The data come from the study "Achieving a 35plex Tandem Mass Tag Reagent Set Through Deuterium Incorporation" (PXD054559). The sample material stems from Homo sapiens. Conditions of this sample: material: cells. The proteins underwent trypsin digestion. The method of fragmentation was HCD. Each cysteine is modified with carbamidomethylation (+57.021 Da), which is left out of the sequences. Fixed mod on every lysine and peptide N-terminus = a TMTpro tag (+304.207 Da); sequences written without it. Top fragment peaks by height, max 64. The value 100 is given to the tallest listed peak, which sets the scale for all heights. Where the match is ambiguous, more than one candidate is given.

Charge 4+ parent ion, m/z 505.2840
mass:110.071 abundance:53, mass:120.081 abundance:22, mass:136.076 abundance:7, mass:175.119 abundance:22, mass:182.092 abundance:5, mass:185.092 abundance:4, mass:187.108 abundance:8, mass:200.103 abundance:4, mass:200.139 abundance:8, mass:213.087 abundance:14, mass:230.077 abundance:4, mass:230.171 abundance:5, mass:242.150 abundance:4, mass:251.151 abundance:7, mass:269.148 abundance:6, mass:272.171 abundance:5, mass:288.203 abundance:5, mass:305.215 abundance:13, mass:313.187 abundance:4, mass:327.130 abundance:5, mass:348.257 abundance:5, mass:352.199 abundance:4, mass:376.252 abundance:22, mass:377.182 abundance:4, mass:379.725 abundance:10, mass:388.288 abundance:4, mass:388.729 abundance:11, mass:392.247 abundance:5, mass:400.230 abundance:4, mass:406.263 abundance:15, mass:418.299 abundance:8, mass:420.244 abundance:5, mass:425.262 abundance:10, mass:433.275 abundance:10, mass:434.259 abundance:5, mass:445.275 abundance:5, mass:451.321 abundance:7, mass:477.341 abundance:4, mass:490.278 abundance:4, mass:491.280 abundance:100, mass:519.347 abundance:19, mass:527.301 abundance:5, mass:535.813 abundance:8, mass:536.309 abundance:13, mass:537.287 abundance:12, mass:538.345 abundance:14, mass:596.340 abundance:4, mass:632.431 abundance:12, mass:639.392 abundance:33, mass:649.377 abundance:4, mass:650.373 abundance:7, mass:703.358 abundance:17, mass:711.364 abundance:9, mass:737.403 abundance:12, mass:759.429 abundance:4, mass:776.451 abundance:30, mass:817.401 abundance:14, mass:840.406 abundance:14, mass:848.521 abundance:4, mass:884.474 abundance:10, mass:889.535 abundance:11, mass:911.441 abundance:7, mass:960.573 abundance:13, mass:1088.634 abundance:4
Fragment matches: 110.071 -> Imm-H; 175.119 -> y1; 185.092 -> int DP-28; 200.103 -> int QA; 213.087 -> int DP; 230.077 -> int DN; 242.150 -> int LQ; 251.151 -> int LH; 288.203 -> y2; 305.215 -> intact tag; 313.187 -> int LQA; 327.130 -> int PDN; 348.257 -> a1; 352.199 -> int LHT; 376.252 -> b1; 379.725 -> y6-18(2+); 388.729 -> y6(2+); 425.262 -> y3; 445.275 -> y7(2+); 491.280 -> b2; 535.813 -> y9-18(2+); 536.309 -> y9-17(2+); 538.345 -> y4; 639.392 -> y5; 649.377 -> y11-18(2+); 703.358 -> b4; 759.429 -> y6-17; 776.451 -> y6; 817.401 -> b5; 889.535 -> y7; 960.573 -> y8; 1088.634 -> y9
Possible identities:
#1 ADPDNLQALHTLHLR 99%
Modified residues: only the fixed ones
Chemical formula: C82[13C]7H145N25[15N]2O26
Theoretical neutral mass: 2017.1030 Da
Error: +1.9 ppm
Explained intensity: 65%
Cleavages seen: 13 of 14
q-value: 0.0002
From protein: Calpain-5 (CAPN5, O15484)
Organism: Homo sapiens
Precursor neutral mass: 2017.107 Da
Order taken from the database: P3-D4